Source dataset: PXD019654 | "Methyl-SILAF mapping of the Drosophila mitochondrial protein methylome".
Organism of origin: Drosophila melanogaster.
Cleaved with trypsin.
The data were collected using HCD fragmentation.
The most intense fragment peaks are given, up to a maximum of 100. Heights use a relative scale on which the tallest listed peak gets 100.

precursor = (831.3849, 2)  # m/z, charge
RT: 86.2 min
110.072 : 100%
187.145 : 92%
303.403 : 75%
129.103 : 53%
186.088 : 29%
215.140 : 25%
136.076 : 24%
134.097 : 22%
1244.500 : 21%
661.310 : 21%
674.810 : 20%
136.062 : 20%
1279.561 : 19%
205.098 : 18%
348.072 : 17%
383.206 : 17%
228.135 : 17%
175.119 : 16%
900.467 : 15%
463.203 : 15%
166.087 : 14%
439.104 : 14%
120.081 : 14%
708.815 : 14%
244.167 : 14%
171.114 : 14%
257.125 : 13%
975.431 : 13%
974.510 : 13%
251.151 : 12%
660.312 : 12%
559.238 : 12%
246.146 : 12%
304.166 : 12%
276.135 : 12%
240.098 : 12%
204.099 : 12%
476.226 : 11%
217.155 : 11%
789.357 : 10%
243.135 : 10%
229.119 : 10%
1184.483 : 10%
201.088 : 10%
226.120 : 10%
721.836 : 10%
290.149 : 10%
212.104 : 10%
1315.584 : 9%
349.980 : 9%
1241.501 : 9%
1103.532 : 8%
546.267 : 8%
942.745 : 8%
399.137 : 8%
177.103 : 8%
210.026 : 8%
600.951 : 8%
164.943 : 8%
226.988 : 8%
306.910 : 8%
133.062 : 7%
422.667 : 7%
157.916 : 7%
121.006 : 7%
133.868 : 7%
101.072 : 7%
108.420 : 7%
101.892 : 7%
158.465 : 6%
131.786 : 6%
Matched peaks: 133.062 = y1 +N; 246.146 = y2 +L; 383.206 = y3 +H; 546.267 = y4 +Y; 660.312 = y5 +N; 789.357 = y6 +E; 975.431 = y7 +W; 1103.532 = y8 +K; 215.140 = b2 +TI; 559.238 = b5 +DND; 1279.561 = b10; 708.815 = b11++ +H; 228.135 = y2-H2O; 229.119 = y2-NH3; 1315.584 = y10-NH3; 187.145 = a2; 110.072 = imm H; 136.076 = imm Y
Rank 1: TIDNDKWENYHLN
Conf.: very high
Could also be: none found
Modified residues: none
Formula: C73H104N20O25
Error: +4.3 ppm
Explained intensity: 36%
Bond coverage: 9 of 12
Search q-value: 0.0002
Observed mass: 1660.755 Da
Termini: one end was not made by the enzyme
Residues whose order the peaks leave open: T1-I2, D3-D5